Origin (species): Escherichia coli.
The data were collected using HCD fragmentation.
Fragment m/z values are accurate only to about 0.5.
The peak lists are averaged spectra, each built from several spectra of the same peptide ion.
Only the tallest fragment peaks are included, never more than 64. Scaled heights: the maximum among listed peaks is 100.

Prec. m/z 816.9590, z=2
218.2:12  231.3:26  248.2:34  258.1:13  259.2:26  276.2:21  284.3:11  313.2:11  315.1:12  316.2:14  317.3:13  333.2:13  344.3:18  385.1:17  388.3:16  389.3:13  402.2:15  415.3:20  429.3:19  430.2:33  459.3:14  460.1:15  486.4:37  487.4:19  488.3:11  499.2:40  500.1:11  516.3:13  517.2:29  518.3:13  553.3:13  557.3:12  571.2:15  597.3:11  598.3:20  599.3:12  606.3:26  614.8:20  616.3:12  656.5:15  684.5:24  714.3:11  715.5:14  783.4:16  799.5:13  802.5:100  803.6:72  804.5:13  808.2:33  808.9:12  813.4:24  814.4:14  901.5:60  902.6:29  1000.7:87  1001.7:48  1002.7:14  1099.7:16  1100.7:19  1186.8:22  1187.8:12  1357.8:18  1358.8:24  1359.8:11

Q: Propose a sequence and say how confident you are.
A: QFGNSVVVPVFAAVAK
Confidence: secure, 99%
Other candidates: n/a

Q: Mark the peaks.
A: 218.2 [y2+], 317.3 [y3+], 388.3 [y4+], 459.3 [y5+], 606.3 [y6+], 802.5 [y8+], 901.5 [y9+], 1000.7 [y10+], 1099.7 [y11+], 1186.8 [y12+], 1357.8 [y14+], 276.2 [b2+], 333.2 [b3+], 258.1 [b2-H2O+], 259.2 [b2-NH3+], 315.1 [b3-H2O+], 316.2 [b3-NH3+], 429.3 [b4-H2O+], 430.2 [b4-NH3+], 516.3 [b5-H2O+], 517.2 [b5-NH3+], 616.3 [b6-NH3+], 715.5 [b7-NH3+], 813.4 [b8-H2O+], 248.2 [a2+], 808.2 [precursor-H2O++], 518.3 [b5-NH3+ 13C], 814.4 [b8-H2O+ 13C], 902.6 [y9+ 13C], 1001.7 [y10+ 13C], 1187.8 [y12+ 13C]

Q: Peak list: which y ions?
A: y2, y3, y4, y5, y6, y8, y9, y10, y11, y12 and y14.

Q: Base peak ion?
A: m/z 802.5: y8+, the last 8 residues (PVFAAVAK), charge 1+.

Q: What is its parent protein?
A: DNA-cytosine methyltransferase (dcm, P0AED9), residues 433 to 448.